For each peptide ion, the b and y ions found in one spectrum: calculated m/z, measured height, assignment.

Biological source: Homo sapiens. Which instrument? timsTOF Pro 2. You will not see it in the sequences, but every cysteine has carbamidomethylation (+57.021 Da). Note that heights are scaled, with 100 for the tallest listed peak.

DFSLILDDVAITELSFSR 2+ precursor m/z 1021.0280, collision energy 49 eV
```text
  350.135(40) = b3
  409.219(53) = y3
  463.219(75) = b4
  496.251(38) = y4
  576.303(52) = b5
  609.336(19) = y5
  689.387(47) = b6
  738.378(33) = y6
  804.414(75) = b7
  839.426(42) = y7
  919.441(22) = b8
  952.510(100) = y8
  1018.509(19) = b9
  1023.547(51) = y9
  1089.546(92) = b10
  1122.615(67) = y10
  1237.642(35) = y11
  1465.753(64) = y13
  1578.837(34) = y14
```

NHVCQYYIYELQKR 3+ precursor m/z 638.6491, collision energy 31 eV
```text
  272.682(80) = y4^2+
  303.214(34) = y2
  431.272(72) = y3
  483.200(72) = b7^2+
  511.208(16) = b4
  544.357(61) = y4
  639.267(74) = b5
  673.399(96) = y5
  782.385(40) = y11^2+
  802.330(32) = b6
  836.462(100) = y6
  949.547(62) = y7
  965.393(51) = b7
  1078.478(60) = b8
  1112.610(40) = y8
  1241.541(55) = b9
  1370.583(17) = b10
```

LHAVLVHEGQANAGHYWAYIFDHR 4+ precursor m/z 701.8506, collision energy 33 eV
```text
  461.233(100) = y7^2+
  478.769(42) = b9^2+
  574.273(62) = y4
  687.357(85) = y5
  850.421(42) = y6
  1084.590(18) = b10
  1107.537(41) = y8
```